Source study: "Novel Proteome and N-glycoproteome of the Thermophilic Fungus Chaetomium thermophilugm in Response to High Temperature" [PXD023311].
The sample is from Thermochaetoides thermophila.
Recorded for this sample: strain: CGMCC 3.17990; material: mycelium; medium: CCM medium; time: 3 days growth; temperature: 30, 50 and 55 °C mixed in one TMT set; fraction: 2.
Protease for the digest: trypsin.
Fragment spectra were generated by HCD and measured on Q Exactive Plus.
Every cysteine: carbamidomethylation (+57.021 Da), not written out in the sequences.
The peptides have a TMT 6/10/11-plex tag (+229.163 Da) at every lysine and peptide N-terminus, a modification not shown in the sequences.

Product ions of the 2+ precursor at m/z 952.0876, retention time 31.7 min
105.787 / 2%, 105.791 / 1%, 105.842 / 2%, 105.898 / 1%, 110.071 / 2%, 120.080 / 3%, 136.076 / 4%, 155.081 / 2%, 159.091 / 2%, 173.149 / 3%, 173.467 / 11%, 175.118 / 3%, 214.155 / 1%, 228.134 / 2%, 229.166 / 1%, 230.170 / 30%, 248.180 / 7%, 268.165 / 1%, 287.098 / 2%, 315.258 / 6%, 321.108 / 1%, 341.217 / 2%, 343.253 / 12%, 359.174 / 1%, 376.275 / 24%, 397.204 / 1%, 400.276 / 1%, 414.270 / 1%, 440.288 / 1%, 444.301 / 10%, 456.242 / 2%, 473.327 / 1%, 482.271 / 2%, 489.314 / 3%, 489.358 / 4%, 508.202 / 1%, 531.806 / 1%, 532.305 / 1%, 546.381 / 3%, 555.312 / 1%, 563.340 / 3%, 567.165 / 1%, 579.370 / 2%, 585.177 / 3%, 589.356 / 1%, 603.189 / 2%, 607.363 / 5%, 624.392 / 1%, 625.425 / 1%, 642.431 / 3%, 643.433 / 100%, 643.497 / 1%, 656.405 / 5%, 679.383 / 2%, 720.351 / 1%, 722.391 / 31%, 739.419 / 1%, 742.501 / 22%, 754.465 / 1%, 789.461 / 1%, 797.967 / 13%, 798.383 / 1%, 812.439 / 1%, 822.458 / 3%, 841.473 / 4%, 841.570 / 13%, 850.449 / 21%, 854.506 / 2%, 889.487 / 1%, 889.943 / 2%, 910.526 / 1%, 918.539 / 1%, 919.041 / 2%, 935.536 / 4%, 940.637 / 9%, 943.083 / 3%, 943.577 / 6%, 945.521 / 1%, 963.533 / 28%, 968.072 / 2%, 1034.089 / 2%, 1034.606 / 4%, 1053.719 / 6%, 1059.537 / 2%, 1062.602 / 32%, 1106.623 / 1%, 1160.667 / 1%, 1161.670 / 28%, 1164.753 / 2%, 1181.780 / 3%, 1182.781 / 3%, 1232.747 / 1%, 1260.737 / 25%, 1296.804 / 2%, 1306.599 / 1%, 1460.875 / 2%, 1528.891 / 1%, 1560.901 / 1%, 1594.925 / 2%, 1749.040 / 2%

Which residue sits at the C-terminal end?
K, lysine.

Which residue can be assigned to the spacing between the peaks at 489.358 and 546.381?
The distance between the peaks is 57.023, which fits the residue mass of glycine (G), 57.021.

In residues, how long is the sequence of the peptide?
Peptide length = 13 residues.

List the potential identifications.
LTYDQLVVVPGIK [99%]

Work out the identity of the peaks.
136.076 Imm-Y
155.081 internal PG
230.170 cleaved tag
268.165 internal PGI
315.258 a1
341.217 internal QLV
343.253 b1
376.275 y1
440.288 internal QLVV
444.301 b2
456.242 internal DQLV
489.358 y2
508.202 internal TYDQ
546.381 y3
579.370 a3
589.356 b3-H2O
607.363 b3
625.425 y4-H2O
643.433 y4
722.391 b4
742.501 y5
822.458 a5
841.570 y6
850.449 b5
935.536 a6
940.637 y7
943.083 prec-H2O(2+)
943.577 prec-NH3(2+)
945.521 b6-H2O
963.533 b6
1034.606 a7
1053.719 y8
1062.602 b7
1161.670 b8
1164.753 y9-NH3
1181.780 y9
1182.781 y9+i
1232.747 a9
1260.737 b9
1296.804 y10